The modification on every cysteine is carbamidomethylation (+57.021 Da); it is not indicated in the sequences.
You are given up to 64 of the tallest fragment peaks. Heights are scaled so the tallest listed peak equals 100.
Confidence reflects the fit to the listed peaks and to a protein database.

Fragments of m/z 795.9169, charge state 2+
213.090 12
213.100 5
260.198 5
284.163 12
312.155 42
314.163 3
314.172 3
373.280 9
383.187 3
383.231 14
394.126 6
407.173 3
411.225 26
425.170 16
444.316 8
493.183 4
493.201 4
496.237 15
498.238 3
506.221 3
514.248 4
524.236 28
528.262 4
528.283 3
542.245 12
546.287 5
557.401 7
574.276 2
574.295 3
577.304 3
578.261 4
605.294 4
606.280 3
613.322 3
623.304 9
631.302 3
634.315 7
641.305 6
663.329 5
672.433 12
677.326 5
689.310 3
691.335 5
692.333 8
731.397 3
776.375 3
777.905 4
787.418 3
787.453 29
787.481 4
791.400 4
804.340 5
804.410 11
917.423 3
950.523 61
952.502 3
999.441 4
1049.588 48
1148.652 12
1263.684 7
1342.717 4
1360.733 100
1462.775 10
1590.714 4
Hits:
  ETPDVVYN(deam)DIALLK (0.99)
Modified residues: deamidation on N8 | Molecular formula: C72H115N15O25 | Cleavages seen: 12 of 13 | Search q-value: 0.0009 | Order taken from the database: L13-K14
What each peak is: y2 260.198 | y3 373.280 | y4 444.316 | y5 557.401 | y6 672.433 | y7 787.453 | y8 950.523 | y9 1049.588 | y10 1148.652 | y11 1263.684 | y12 1360.733 | y13++ 731.397 | b5 542.245 | b6 641.305 | y12-H2O 1342.717 | b2-H2O 213.090 | b4-H2O 425.170 | b5-H2O 524.236 | b6-H2O 623.304 | a5 514.248 | a6 613.322 | int PDV 312.155 | int DVV 314.172 | int YN(deam)D 394.126 | int PDVV 411.225 | int PDVVYN(deam) 689.310

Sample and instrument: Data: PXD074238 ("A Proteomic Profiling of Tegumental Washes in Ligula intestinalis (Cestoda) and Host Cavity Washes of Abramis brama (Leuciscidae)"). The study characterises the host–parasite interface between Ligula intestinalis plerocercoids and their fish host, the common bream. Proteomes of tegumental washes from the parasite surface and of body cavity washes from infected and uninfected bream were compared, with each sample run in duplicate. Experimental condition: extract: PBS wash with protease inhibitors. For digestion, trypsin was used. The experiment used timsTOF Pro as its mass spectrometer.